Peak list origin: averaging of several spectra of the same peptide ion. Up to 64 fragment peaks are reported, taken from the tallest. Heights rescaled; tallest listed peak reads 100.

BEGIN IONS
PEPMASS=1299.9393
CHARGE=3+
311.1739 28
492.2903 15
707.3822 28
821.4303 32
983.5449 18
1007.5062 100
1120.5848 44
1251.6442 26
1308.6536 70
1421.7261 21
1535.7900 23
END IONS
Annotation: y(4) at 492.29; y(7) at 707.38; y(8) at 821.43; y(9) at 1007.51; y(10) at 1120.58; y(11) at 1251.64; y(12) at 1308.65; y(13) at 1421.73; y(14) at 1535.79
Possible peptides: {"LMPN(deam)VAAFNSDNPANPYMEGEVNLGMIWNGSAFVAR": "20%", "LMPNVAAFN(deam)SDNPANPYMEGEVNLGMIWNGSAFVAR": "20%", "LMPNVAAFNSDNPAN(deam)PYMEGEVNLGMIWNGSAFVAR": "20%", "LMPNVAAFNSDN(deam)PANPYMEGEVNLGMIWNGSAFVAR": "20%"}
Localization is not certain.
Protein match: Spermidine/putrescine-binding periplasmic protein (potD, P0AFK9)

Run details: The sample analysed here came from Escherichia coli. The spectra were recorded with HCD fragmentation.